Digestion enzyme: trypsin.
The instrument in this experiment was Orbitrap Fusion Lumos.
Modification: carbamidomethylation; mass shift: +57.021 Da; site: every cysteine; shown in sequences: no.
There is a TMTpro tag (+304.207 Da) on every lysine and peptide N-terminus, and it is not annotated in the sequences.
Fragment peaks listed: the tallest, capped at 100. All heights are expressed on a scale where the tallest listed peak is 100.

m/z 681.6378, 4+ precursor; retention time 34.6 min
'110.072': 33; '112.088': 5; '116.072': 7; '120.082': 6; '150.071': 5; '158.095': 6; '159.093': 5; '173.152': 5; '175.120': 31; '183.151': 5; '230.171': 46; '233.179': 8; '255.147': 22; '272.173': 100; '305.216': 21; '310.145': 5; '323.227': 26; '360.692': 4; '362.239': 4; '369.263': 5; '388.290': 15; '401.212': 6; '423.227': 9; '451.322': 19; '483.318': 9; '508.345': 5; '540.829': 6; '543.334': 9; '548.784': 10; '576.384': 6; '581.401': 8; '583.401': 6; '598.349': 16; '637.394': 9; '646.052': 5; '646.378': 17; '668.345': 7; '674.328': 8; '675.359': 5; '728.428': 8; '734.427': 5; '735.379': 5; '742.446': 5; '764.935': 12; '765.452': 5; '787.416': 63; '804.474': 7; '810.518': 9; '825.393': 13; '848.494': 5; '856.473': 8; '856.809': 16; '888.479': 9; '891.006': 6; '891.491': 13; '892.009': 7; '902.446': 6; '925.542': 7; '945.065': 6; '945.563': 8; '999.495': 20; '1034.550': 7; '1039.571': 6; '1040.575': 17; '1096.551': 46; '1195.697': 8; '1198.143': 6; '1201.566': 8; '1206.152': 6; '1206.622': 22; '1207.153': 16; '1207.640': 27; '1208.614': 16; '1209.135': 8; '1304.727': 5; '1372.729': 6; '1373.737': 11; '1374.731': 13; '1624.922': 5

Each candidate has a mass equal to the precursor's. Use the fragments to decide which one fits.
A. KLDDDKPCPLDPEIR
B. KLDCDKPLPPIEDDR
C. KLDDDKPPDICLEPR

Option: C; peptide: KLDDDKPPDICLEPR. Count of matched b and y ions: 11 for A, 3 for B and 17 for C.

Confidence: secure
Interpreted peaks:
Imm-R-NH3	112.088
y1-NH3	158.095
y1	175.120
y2-NH3	255.147
y2	272.173
cleaved tag	305.216
b1^2+	369.263
y3	401.212
PPDI internal	423.227
b3^2+	483.318
b4^2+	540.829
b6^3+	543.334
y9^2+	548.784
b5^2+	598.349
b9^3+	646.378
y5	674.328
DKPP internal	742.446
y10^2+	764.935
y6	787.416
y7	902.446
y8	999.495
y9	1096.551
b5	1195.697